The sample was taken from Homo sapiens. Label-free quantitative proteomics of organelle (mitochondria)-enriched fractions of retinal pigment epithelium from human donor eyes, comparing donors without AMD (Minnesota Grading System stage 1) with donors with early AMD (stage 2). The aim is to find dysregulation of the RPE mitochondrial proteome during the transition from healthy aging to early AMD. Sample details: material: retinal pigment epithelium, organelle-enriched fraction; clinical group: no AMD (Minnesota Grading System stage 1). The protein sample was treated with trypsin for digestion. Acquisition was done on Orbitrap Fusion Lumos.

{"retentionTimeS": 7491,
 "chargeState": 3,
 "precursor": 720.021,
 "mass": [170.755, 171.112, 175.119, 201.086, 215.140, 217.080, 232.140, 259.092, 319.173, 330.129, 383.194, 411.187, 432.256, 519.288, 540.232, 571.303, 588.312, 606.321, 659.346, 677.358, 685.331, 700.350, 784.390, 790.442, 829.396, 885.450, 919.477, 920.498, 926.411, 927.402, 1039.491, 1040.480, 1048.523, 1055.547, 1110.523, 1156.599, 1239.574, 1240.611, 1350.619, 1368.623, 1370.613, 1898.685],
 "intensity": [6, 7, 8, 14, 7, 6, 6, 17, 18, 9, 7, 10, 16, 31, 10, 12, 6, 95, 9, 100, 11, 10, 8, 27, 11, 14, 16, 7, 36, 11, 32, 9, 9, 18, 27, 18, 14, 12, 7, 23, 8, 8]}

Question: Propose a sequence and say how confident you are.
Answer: (pyro)-QADLEKEELAEELASSLSGR (confident)

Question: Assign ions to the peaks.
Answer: 175.119 [y1], 201.086 [int AE], 232.140 [y2], 259.092 [int EE], 319.173 [y3], 330.129 [int AEE], 383.194 [a4], 411.187 [b4], 432.256 [y4], 519.288 [y5], 540.232 [b5], 588.312 [y6-H2O], 606.321 [y6], 659.346 [y7-H2O], 677.358 [y7], 790.442 [y8], 919.477 [y9], 926.411 [b8], 1039.491 [b9], 1048.523 [y10], 1110.523 [b10], 1239.574 [b11], 1368.623 [b12]
Probable second peptide in the scan: VALTGLTVAEYFR [z=2] - 171.112 [b2], 685.331 [y5], 885.450 [y7], 1055.547 [y9], 1156.599 [y10]